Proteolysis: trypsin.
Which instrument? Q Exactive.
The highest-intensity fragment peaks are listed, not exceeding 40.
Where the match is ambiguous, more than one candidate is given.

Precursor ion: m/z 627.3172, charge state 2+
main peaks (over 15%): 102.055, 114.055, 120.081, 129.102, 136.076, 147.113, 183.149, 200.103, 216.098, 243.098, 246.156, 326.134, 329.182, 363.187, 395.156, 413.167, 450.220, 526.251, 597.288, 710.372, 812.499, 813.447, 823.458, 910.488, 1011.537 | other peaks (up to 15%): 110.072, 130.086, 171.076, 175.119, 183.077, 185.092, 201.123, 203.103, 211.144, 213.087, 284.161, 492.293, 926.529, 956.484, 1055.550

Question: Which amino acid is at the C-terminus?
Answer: Lysine, written K.

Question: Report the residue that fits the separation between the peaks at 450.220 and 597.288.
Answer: The match is phenylalanine (F): gap 147.068, residue mass 147.068.

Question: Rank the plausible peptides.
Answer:
  (+42.01)-AETSLIFSSEK	99%

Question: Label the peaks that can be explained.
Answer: Imm-E 102.055 | b_1 114.055 | Imm-F 120.081 | y_1-18 129.102 | y_1-17 130.086 | y_1 147.113 | internal SL 201.123 | b_2 243.098 | b_3-18 326.134 | y_3 363.187 | b_4-18 413.167 | y_4 450.220 | b_5-18 526.251 | y_5 597.288 | y_6 710.372 | y_7 823.458 | y_8 910.488 | y_9 1011.537

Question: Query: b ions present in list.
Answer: b1 and b2.

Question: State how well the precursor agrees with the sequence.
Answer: Theoretical m/z = 627.3166, thus error = +0.9 ppm.

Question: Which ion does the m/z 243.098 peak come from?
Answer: At m/z 243.098: b_2, corresponding to the first 2 residues (AE), charge 1+.